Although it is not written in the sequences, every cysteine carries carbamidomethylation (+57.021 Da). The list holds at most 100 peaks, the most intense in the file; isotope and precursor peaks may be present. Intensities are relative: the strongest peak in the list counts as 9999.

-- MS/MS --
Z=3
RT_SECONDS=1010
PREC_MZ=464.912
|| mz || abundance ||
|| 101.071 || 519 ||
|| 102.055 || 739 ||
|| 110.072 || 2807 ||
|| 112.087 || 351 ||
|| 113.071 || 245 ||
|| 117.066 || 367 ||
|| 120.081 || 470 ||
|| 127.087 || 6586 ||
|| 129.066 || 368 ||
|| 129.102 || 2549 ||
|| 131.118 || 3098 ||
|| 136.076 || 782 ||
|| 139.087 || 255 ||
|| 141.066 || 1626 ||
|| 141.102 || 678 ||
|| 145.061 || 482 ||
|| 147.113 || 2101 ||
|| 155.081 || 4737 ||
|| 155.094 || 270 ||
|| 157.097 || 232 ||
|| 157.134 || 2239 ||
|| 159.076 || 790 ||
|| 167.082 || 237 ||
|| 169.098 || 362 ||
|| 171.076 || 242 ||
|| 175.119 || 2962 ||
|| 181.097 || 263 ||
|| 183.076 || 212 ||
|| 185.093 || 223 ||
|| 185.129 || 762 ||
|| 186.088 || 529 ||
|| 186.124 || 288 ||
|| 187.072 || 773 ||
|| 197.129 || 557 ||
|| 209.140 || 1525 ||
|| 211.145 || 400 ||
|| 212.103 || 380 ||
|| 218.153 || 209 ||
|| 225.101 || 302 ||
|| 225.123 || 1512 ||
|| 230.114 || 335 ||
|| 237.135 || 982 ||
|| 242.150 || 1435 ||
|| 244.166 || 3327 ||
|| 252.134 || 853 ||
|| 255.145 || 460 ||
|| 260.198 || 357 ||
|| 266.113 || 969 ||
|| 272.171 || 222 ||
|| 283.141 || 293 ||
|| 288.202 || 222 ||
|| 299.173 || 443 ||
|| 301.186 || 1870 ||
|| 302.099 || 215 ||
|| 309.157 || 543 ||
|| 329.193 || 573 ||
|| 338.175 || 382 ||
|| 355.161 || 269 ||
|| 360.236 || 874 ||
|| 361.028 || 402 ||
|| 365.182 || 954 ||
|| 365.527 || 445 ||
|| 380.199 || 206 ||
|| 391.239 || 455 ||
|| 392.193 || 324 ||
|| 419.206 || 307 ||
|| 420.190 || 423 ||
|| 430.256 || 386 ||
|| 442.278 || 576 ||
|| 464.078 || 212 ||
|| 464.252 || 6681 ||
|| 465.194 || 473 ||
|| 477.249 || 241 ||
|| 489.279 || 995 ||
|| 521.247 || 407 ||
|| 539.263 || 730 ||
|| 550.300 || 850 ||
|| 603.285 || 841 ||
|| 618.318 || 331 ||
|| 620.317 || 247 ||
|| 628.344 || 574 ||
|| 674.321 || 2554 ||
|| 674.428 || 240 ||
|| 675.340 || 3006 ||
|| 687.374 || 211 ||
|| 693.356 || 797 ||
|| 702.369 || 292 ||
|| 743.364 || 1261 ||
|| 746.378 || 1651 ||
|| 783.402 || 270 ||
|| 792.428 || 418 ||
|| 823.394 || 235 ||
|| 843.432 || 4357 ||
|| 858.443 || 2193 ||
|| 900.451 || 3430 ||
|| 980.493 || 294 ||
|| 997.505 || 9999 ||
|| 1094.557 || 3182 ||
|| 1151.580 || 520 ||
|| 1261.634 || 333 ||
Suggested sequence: IQGPPGPAGEEGKR (firm, 99%)
Molecular formula: C59H97N19O20; Calculated mass: 1391.7157 Da; Matched intensity: 38%
Fragment ions:
Q immonium	101.071
E immonium	102.055
R-NH3 immonium	112.087
y1+	175.119
b2-NH3+	225.123
b2+	242.150
internal GPP	252.134
internal QGP	283.141
b3+	299.173
internal GPPG	309.157
y6++	338.175
internal PAGE	355.161
y3+	360.236
y7-NH3++	365.182
y11+++	365.527
internal PPGPAG	477.249
y4+	489.279
y11-NH3++	539.263
b6+	550.300
y5+	618.318
y6+	675.340
y7+	746.378
y8+	843.432
y9+	900.451
y10+	997.505
y11+	1094.557
y12+	1151.580
y13-H2O+	1261.634

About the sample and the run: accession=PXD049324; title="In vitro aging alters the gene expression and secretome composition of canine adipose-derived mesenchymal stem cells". The biological material was derived from Canis lupus familiaris. Experimental condition: strain: adipose-derived mesenchymal stem cells; material: secretome (conditioned culture medium); health: healthy donor; medium: serum-free DMEM low glucose, 48 h; extract: TCA/deoxycholate protein precipitation, trypsin digest. Digestion protease: trypsin. The instrument was Q Exactive Plus.